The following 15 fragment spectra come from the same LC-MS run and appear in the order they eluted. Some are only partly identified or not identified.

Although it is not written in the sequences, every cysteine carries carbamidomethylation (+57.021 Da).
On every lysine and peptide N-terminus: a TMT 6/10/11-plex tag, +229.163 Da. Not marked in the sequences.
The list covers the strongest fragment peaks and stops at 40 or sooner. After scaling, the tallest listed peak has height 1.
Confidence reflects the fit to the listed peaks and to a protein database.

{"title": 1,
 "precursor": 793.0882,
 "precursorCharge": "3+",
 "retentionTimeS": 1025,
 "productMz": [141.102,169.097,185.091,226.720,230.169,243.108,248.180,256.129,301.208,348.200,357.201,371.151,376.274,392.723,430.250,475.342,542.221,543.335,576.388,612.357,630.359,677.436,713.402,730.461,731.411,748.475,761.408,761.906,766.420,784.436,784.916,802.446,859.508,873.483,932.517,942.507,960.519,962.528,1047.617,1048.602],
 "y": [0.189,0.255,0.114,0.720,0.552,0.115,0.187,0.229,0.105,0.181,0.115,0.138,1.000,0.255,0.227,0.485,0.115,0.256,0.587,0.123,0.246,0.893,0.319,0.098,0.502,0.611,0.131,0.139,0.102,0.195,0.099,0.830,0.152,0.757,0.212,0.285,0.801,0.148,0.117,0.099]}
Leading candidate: AELSTAASPASN[+0.9840]GNQATTVK
Estimated confidence: 75%
Other candidates: AELSTAASPASNGN[+0.9840]QATTVK (prob. 10%)
Fragment assignments (top candidate):
376.274  y1
677.436  y4
802.446  b6
960.519  b8
873.483  b7
748.475  y5
576.388  y3
230.169  intact tag
731.411  b5
475.342  y2
713.402  b5-H2O
942.507  b8-H2O
543.335  b3
169.097  internal PA
630.359  b4
256.129  internal ASP
430.250  b2
932.517  a8
784.436  b6-H2O
141.102  internal PA-CO
859.508  y6-NH3
371.151  internal PASN[+0.9840]
612.357  b4-H2O
542.221  internal PASN[+0.9840]GN
243.108  internal NQ
185.091  internal SP
301.208  b1
730.461  y5-H2O

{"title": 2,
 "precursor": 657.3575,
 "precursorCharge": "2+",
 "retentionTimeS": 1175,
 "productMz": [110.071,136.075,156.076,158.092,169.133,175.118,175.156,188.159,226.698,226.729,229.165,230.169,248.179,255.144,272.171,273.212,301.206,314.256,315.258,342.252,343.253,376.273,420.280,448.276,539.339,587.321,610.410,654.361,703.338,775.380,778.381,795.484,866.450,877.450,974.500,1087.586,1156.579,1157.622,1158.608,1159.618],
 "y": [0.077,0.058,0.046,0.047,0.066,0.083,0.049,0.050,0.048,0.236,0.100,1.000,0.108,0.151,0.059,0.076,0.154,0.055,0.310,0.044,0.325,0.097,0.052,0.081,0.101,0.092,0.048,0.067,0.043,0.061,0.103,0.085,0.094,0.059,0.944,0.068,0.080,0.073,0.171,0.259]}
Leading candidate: AFPN[+0.9840]DYK
Estimated confidence: 85%
Fragment assignments:
230.169  intact tag
301.206  b1
539.339  y2
376.273  y1
866.450  y5
448.276  b2
273.212  a1
654.361  y3
775.380  b5
136.075  Y immonium
420.280  a2

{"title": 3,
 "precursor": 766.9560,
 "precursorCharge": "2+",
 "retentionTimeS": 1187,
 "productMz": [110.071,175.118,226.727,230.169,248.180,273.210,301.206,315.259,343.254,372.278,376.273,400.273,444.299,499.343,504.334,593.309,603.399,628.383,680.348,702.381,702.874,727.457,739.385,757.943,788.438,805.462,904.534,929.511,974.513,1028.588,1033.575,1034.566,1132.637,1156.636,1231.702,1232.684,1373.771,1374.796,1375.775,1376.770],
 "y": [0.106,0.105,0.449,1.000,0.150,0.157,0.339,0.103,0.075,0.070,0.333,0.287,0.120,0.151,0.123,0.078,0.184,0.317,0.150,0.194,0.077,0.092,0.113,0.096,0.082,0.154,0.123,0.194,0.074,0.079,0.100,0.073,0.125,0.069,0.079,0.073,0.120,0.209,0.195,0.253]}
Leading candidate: AVVEVSDVQK with an M+1 precursor
Estimated confidence: 99%
Fragment assignments:
230.169  intact tag
301.206  b1
376.273  y1
628.383  b4
400.273  b2
929.511  b7
603.399  y3
273.210  a1
805.462  y5
499.343  b3
1132.637  y8
504.334  y2
904.534  y6
1033.575  y7
757.943  precursor-NH3²⁺
727.457  b5
788.438  y5-NH3
1231.702  y9
1028.588  b8
1034.566  y7+i
372.278  a2
1156.636  b9

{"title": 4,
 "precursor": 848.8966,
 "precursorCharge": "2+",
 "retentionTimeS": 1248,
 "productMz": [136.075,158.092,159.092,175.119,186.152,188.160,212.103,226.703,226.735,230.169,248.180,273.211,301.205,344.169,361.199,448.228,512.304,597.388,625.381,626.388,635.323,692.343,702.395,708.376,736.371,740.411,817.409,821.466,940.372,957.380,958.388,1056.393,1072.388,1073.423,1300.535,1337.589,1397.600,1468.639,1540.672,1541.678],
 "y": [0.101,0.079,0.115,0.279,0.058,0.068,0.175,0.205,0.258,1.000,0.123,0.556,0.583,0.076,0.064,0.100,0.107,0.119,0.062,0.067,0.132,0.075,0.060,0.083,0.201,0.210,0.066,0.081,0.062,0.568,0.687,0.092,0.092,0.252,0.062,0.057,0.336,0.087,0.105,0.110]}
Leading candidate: APNLN[+0.9840]GYCESWR
Estimated confidence: 99%
Fragment assignments:
230.169  intact tag
958.388  y7+i
301.205  b1
957.380  y7
273.211  a1
175.119  y1
740.411  b5
212.103  internal PN
597.388  a4
159.092  W immonium
512.304  b3
136.075  Y immonium
448.228  y3
1072.388  y8
158.092  y1-NH3
344.169  y2-NH3
361.199  y2
940.372  y7-NH3
625.381  b4

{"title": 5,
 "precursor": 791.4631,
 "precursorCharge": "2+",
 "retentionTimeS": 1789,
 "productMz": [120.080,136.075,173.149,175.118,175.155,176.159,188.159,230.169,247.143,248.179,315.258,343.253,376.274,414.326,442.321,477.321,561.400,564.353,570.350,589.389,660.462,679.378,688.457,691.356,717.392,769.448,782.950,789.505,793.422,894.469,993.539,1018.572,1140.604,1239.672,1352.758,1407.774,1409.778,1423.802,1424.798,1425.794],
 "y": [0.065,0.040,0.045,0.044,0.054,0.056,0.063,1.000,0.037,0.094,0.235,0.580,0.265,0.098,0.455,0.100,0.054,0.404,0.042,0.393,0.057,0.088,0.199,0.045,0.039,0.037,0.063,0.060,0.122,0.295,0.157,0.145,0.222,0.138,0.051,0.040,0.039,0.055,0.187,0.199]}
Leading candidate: LVFVTNN[+0.9840]STK
Estimated confidence: 99%
Fragment assignments:
230.169  intact tag
343.253  b1
442.321  b2
564.353  y3
589.389  b3
894.469  y6
376.274  y1
315.258  a1
1140.604  y8
688.457  b4
993.539  y7
1018.572  b7
1239.672  y9
793.422  y5
477.321  y2
414.326  a2
679.378  y4
120.080  F immonium
782.950  precursor-NH3²⁺
789.505  b5
660.462  a4
247.143  internal VF

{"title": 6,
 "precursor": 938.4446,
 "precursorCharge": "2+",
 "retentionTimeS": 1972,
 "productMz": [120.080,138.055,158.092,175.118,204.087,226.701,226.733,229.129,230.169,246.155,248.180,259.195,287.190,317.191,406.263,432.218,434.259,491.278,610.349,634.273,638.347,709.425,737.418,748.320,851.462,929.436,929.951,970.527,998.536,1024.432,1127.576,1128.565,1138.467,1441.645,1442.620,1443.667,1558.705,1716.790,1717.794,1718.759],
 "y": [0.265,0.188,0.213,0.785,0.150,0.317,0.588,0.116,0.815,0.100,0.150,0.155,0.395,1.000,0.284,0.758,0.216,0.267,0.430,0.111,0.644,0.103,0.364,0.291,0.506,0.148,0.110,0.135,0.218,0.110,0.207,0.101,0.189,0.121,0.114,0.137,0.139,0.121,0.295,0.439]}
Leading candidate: GFGFVNFENSDDAAR with an M+1 precursor
Estimated confidence: 99%
Fragment assignments:
317.191  y3
230.169  intact tag
175.118  y1
432.218  y4
638.347  b4
851.462  b6
610.349  a4
287.190  b1
737.418  b5
748.320  y7
406.263  a2
491.278  b3
120.080  F immonium
998.536  b7
434.259  b2
158.092  y1-NH3
1127.576  b8
1138.467  y10
259.195  a1
929.436  precursor-NH3²⁺
1558.705  b12
1443.667  b11
970.527  a7
1441.645  y13
229.129  y2-NH3
634.273  y6
929.951  precursor-NH3²⁺+i
1024.432  y9
709.425  a5
1128.565  b8+i
246.155  y2

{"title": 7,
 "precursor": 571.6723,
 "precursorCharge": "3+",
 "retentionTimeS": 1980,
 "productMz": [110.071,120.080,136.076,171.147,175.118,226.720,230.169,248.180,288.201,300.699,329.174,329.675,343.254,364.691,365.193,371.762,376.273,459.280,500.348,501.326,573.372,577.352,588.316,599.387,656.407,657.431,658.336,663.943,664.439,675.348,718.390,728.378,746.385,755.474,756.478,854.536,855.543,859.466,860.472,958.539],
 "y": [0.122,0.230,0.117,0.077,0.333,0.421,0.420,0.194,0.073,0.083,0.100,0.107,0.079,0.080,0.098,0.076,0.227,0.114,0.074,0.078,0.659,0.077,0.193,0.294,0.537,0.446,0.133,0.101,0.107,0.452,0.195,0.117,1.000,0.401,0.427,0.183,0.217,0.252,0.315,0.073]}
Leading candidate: GATESAIVVGPTLLR
Estimated confidence: 99%
Fragment assignments:
746.385  b6
656.407  y6
675.348  b5
230.169  intact tag
755.474  y7
175.118  y1
599.387  y5
859.466  b7
718.390  a6
588.316  b4
854.536  y8
728.378  b6-H2O
459.280  b3
958.539  b8
288.201  y2

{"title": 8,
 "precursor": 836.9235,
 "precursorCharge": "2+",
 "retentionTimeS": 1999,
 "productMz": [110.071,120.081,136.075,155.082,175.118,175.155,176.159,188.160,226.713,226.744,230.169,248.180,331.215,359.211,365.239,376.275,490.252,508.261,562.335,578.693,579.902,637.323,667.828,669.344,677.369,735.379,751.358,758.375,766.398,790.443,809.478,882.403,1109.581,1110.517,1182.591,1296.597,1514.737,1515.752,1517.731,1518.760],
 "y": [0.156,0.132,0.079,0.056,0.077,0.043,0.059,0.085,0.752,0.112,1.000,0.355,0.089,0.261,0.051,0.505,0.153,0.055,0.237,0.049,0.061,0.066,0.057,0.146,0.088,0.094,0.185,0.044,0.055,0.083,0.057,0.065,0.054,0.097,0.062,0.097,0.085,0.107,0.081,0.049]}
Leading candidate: EMFNMIDADK with an M+1 precursor
Estimated confidence: 99%
Fragment assignments:
230.169  intact tag
376.275  y1
359.211  b1
562.335  y3
751.358  b4
490.252  b2
120.081  F immonium
1296.597  b9
1110.517  b7
331.215  a1
677.369  y4
790.443  y5
637.323  b3
882.403  b5
1182.591  y8

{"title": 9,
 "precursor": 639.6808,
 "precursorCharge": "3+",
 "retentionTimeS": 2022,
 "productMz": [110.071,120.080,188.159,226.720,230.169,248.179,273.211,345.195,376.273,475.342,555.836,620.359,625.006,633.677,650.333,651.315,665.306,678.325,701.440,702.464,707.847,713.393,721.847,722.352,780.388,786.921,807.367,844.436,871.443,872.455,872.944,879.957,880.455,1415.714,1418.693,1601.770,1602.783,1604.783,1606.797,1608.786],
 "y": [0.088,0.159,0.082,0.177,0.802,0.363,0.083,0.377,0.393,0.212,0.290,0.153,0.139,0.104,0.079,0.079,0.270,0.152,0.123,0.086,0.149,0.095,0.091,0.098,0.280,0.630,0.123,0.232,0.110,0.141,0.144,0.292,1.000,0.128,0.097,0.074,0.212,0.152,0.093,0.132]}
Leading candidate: not identified

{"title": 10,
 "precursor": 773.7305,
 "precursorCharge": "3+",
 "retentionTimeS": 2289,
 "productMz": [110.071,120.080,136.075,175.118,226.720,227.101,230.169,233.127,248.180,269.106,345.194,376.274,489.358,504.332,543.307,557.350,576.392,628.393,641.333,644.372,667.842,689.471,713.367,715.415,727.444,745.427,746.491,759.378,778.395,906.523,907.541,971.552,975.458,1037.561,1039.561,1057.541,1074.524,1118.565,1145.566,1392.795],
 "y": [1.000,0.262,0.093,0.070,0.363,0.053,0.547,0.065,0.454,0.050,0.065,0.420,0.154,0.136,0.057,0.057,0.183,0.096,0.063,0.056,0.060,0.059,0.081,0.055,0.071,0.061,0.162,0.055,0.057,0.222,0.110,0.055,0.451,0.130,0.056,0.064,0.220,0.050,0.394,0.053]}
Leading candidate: EN[-17.0265]GSLFDVAHMCGLSLK
Estimated confidence: 70%
Fragment assignments:
110.071  H immonium
230.169  intact tag
975.458  b7
376.274  y1
1145.566  b9
120.080  F immonium
906.523  y6
1074.524  b8
576.392  y3
746.491  y5
489.358  y2
1037.561  y7
907.541  y6+i
713.367  b5
689.471  y4
269.106  internal HM

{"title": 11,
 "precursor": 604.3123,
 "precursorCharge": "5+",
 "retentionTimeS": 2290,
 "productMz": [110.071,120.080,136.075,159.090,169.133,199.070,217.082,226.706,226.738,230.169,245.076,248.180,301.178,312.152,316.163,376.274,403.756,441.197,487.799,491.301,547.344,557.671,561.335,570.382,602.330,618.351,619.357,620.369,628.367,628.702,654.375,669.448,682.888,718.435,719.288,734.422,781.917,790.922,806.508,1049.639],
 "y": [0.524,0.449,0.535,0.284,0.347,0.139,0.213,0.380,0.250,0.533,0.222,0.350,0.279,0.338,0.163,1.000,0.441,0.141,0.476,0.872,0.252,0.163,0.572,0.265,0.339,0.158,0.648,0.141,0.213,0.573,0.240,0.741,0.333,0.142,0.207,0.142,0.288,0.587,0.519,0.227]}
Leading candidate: GIAVVHPAFWGTDPVDEYDVQDK with an M+1 precursor
Estimated confidence: 99%
Fragment assignments:
376.274  y1
491.301  y2
669.448  b5
619.357  y3
790.922  b13²⁺
561.335  b9²⁺
136.075  Y immonium
230.169  intact tag
110.071  H immonium
806.508  b6
487.799  b8²⁺
120.080  F immonium
403.756  b6²⁺
602.330  y3-NH3
312.152  internal DPV
682.888  b11²⁺
781.917  b13-H2O²⁺
159.090  W immonium
301.178  y3-H2O²⁺
570.382  b4
654.375  b10²⁺
245.076  internal DE
217.082  internal TD
719.288  internal PVDEYD
316.163  internal PAF
718.435  y4
441.197  internal PVDE
620.369  y3+i
199.070  internal TD-H2O

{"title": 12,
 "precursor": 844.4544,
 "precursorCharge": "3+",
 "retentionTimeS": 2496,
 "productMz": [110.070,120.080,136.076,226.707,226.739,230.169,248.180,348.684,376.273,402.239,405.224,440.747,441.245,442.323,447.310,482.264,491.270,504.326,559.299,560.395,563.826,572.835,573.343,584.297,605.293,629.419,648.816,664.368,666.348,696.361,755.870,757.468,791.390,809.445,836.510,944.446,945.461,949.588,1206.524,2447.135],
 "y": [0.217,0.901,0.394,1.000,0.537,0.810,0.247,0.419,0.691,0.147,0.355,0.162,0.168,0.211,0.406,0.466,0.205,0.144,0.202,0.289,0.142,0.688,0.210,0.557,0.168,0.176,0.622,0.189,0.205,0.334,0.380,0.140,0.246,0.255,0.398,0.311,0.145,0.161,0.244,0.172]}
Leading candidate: NNTHIATADEVDALFELAK with an M+1 precursor
Estimated confidence: 99%
Fragment assignments:
120.080  F immonium
230.169  intact tag
376.273  y1
648.816  b10²⁺
584.297  b9²⁺
482.264  b7-H2O²⁺
348.684  b4²⁺
447.310  y2
836.510  y5
755.870  b12²⁺
405.224  b5²⁺
696.361  b4
560.395  y3
809.445  b5
791.390  b13²⁺
110.070  H immonium
491.270  b7²⁺
559.299  b3
441.245  b6²⁺+i
440.747  b6²⁺
949.588  y6

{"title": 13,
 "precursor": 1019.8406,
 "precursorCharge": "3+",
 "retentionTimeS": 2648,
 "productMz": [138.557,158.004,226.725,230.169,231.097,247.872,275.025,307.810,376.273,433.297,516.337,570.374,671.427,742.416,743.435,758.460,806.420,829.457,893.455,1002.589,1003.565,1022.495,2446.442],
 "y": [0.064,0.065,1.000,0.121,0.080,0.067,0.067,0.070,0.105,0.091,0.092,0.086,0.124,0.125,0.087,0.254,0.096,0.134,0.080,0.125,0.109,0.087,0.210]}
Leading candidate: GLGLTSPFSGEEGLTEMVESPEM[+15.9949]GK with an M+1 precursor
Estimated confidence: 90%
Fragment assignments:
758.460  b6
829.457  y6-CH4SO
1002.589  b8
742.416  y5-CH4SO
671.427  b5
230.169  intact tag
376.273  y1
806.420  y5
516.337  y3-CH4SO
433.297  y2
1022.495  y7
570.374  b4
893.455  y6

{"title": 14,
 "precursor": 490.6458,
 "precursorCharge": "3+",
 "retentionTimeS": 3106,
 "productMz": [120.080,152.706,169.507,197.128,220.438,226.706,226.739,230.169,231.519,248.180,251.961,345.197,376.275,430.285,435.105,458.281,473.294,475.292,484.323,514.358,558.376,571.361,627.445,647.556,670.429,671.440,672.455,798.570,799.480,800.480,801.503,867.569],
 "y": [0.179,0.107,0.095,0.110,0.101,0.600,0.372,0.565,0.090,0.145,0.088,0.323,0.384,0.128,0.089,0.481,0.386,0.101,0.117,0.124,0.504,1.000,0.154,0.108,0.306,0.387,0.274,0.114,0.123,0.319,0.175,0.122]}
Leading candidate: DILVELLS[-18.0106]K
Estimated confidence: 90%
Fragment assignments:
571.361  b3
230.169  intact tag
558.376  y3
458.281  b2
671.440  y4
376.275  y1
345.197  b1
800.480  y5
670.429  b4
672.455  y4+i
430.285  a2
799.480  b5

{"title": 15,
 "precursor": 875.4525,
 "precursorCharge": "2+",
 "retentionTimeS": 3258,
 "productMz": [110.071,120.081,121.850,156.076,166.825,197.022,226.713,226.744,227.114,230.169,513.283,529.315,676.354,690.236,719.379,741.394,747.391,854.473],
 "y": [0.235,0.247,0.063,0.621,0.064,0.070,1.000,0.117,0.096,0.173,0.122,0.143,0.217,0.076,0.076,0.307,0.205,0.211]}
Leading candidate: AVEPDLIFFDFAH
Estimated confidence: 90%
Fragment assignments:
156.076  y1
741.394  b5
120.081  F immonium
110.071  H immonium
854.473  b6
230.169  intact tag
529.315  b3
227.114  y2

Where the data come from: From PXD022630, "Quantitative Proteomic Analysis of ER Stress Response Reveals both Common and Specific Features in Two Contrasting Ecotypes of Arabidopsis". The biological source of the sample is Arabidopsis thaliana. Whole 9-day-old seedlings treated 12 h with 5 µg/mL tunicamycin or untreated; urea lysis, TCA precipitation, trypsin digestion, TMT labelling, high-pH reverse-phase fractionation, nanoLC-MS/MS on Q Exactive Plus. Experimental condition: material: whole seedlings. The digest was prepared with trypsin. Fragmented using HCD.